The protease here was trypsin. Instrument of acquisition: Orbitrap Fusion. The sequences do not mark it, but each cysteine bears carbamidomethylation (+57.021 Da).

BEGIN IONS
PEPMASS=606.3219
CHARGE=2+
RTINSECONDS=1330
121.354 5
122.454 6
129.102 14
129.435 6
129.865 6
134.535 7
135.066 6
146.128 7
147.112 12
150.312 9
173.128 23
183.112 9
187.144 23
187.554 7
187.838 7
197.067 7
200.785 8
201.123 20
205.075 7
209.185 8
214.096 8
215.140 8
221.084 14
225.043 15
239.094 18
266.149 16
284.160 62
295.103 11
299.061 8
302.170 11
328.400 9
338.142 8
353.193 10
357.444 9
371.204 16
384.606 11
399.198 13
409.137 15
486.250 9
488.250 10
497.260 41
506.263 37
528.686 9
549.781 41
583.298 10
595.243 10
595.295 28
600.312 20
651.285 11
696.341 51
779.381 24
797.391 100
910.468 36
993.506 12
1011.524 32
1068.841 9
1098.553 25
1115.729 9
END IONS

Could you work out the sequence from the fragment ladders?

The precursor's neutral mass is 1210.629 Da, given m/z 606.3219 and charge 2+.

From a start of water plus a proton (19.018), the y ions read from the C-terminal end:
y1 147.112: +128.094 = K
y3 371.204: +224.092 = a gap that fits H + S (order open)
y5 595.295: +224.091 = a gap that fits H + S (order open)
y6 696.341: +101.046 = T
y7 797.391: +101.050 = T
y8 910.468: +113.077 = L/I
y9 1011.524: +101.056 = T
y10 1098.553: +87.029 = S
The gap from the last y ion to the whole peptide (MH+) is 113.08, which corresponds to L/I

b ions read from the N-terminal end; the starting point is a proton (1.007):
b2 201.123: +200.116 = a gap that fits L/I + S, or T + V (order open)
b3 302.170: +101.047 = T

Together the steps give LSTLTT[224.091][224.092]K, with each open stretch written as its mass. Leu and Ile weigh the same, so both are written L.

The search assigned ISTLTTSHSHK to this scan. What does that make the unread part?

The gap of 224.091 is SH, calculated 224.091.
The gap of 224.092 is SH, calculated 224.091.
Peptide mass: 1210.631 Da (calculated).

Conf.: 0.99
Peak assignments: y1 147.112; y3 371.204; y5 595.295; y6 696.341; y7 797.391; y7(2+) 399.198; y8 910.468; y9 1011.524; y9(2+) 506.263; y10 1098.553; y10(2+) 549.781; b2 201.123; b3 302.170; y1-H2O 129.102; y3-H2O 353.193; y7-H2O 779.381; y9-H2O 993.506; y9-H2O(2+) 497.260; b2-H2O 183.112; b3-H2O 284.160; a2 173.128; int TL-CO 187.144; int TL 215.140